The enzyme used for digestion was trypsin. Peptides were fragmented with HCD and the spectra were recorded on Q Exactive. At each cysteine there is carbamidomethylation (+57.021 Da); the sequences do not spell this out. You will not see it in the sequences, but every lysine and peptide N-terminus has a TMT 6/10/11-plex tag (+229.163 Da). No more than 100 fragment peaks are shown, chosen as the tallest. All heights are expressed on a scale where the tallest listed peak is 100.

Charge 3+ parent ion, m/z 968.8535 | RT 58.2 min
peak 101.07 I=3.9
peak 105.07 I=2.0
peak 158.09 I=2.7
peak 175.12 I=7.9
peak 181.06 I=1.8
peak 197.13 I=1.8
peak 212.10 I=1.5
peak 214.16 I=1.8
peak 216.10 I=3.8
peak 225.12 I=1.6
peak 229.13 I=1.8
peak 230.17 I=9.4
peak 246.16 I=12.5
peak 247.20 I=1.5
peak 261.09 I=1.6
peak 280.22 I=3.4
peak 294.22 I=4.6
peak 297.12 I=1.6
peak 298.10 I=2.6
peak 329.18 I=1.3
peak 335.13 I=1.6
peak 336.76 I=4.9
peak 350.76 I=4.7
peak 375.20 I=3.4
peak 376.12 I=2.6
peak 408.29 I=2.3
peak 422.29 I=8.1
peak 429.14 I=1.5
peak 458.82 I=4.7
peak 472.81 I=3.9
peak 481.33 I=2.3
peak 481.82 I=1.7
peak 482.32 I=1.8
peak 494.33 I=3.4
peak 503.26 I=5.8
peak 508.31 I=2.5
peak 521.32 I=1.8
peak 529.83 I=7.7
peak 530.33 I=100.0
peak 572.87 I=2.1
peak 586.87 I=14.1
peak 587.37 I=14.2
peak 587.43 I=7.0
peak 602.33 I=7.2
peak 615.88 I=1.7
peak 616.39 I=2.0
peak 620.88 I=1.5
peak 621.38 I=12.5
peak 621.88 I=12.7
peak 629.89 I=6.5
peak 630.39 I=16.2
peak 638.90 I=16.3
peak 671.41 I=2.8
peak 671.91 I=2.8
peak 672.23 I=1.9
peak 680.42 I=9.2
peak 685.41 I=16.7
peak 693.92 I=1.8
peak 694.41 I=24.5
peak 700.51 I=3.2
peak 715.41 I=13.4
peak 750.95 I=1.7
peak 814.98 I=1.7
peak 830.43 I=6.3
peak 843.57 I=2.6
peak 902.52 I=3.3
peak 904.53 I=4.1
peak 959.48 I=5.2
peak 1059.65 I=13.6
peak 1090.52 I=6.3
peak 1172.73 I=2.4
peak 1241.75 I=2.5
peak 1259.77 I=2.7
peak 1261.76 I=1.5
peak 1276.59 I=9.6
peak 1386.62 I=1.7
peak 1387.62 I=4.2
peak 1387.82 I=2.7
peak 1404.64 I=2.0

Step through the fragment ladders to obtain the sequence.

The precursor sits at m/z 968.8535 with charge 3+, so the neutral mass is 2903.539 Da.

y ladder from the C-terminus, baseline water + proton = 19.018:
y1 175.12: +156.10 = R
y2 246.16: +71.04 = A
y3 375.20: +129.04 = E
y4 503.26: +128.06 = Q
y5 602.33: +99.07 = V
y6 715.41: +113.08 = L/I
y7 830.43: +115.02 = D
y8 959.48: +129.05 = E
y9 1090.52: +131.04 = M
y? 1276.59: +186.07 = a gap that fits W, or A + D, or E + G (order open)
y? 1404.64: +128.05 = Q
The last y ion falls 1499.91 short of MH+, which corresponds to a gap, not read here

Here is the b series, read from the N-terminus and starting from a proton (1.007):
b1 587.43: +586.42 = K(+229.16) with the terminal +229.16
b2 700.51: +113.08 = L/I
b3 843.57: +143.06 = E(+14.02)
b5 1059.65: +216.08 = a gap that fits D + T, or E + S (order open)
b6 1172.73: +113.08 = L/I
b7 1259.77: +87.04 = S
b8 1387.82: +128.05 = Q

Joining the ladders at b 1387.82 and y 1404.64: 113.09 = L/I

Putting the steps together: KLE[Methyl][216.08]LSQLQ[186.07]MEDLVQEAR. This is not a full sequence. L = Leu or Ile.

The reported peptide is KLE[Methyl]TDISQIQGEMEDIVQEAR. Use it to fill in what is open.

216.08 = TD (calculated 216.075)
186.07 = GE (calculated 186.064)
Calculated mass 2903.532 Da; observed 2903.539 Da.

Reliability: 90%
What each peak is: imm Q at 101.07 | y1-NH3 at 158.09 | y1 at 175.12 | internal SQ at 216.10 | y2-NH3 at 229.13 | cleaved tag at 230.17 | y2 at 246.16 | internal EM at 261.09 | b1++ at 294.22 | internal ISQ at 329.18 | b2++ at 350.76 | y3 at 375.20 | internal MED at 376.12 | b3++ at 422.29 | b4++ at 472.81 | y4 at 503.26 | b5-H2O++ at 521.32 | b5++ at 530.33 | b6++ at 586.87 | b6++ isotope at 587.37 | b1 at 587.43 | y5 at 602.33 | b7-H2O++ at 621.38 | b7-H2O++ isotope at 621.88 | b7++ at 630.39 | b8-H2O++ at 685.41 | b8++ at 694.41 | b2 at 700.51 | y6 at 715.41 | b9++ at 750.95 | b10++ at 814.98 | y7 at 830.43 | b3 at 843.57 | y8 at 959.48 | b5 at 1059.65 | y9 at 1090.52 | b6 at 1172.73 | b7-H2O at 1241.75 | b7 at 1259.77 | y11 at 1276.59 | y12-H2O at 1386.62 | y12-NH3 at 1387.62 | b8 at 1387.82 | y12 at 1404.64